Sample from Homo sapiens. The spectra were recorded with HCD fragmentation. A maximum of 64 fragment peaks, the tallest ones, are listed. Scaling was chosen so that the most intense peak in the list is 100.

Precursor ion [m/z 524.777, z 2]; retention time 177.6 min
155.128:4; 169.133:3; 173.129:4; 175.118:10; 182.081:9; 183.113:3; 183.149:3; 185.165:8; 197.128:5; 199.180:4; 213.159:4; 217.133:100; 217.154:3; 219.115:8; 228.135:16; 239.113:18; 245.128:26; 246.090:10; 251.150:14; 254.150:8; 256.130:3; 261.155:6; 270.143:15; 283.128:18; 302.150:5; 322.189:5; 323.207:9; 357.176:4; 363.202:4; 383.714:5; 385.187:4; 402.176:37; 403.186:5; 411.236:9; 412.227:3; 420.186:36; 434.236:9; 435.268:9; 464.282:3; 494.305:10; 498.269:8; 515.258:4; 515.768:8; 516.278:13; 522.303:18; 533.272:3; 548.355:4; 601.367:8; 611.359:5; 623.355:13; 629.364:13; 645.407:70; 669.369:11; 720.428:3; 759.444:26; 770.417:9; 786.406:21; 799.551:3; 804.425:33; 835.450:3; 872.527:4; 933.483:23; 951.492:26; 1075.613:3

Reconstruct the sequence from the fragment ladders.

In neutral form, the 2+ precursor at m/z 524.777 has a mass of 1047.539 Da.

y series, C-terminal end first, starting from the mass of water plus a proton (19.018):
y1 182.081: +163.063 = Y
y2 283.128: +101.047 = T
y3 420.186: +137.058 = H
y4 533.272: +113.086 = L/I
y 804.425: +271.153 = a stretch of undetermined residues
y 951.492: +147.067 = F
MH+ minus the last y ion: 97.05 = P

Reading the b ions from the N-terminus, with a proton (1.007) as the start:
b2 245.128: +244.121 = a gap consistent with F + P, or L/I + M
b3 302.150: +57.022 = G
b5 516.278: +214.128 = a gap consistent with L/I + T
b6 629.364: +113.086 = L/I
Step from the last b ion to MH+ less water: 401.17 = a stretch of undetermined residues

What the steps support is PFG<gap 214.128>LHTY; they leave the rest open. Read L as L or I.

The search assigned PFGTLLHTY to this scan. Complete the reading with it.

The gap of 214.128 is TL, calculated 214.132.
Whole peptide: calculated 1047.539 Da, measured 1047.539.

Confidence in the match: 0.99
Identified fragments:
182.08	y1
217.13	a2
239.11	internal HT
245.13	b2
251.15	internal LH
283.13	y2
302.15	b3
383.71	b7++
385.19	b4-H2O
402.18	y3-H2O
420.19	y3
434.24	b8++
498.27	b5-H2O
515.26	y4-H2O
515.77	p-H2O++
516.28	b5
533.27	y4
601.37	a6
611.36	b6-H2O
629.36	b6
786.41	y7-H2O
804.43	y7
933.48	y8-H2O
951.49	y8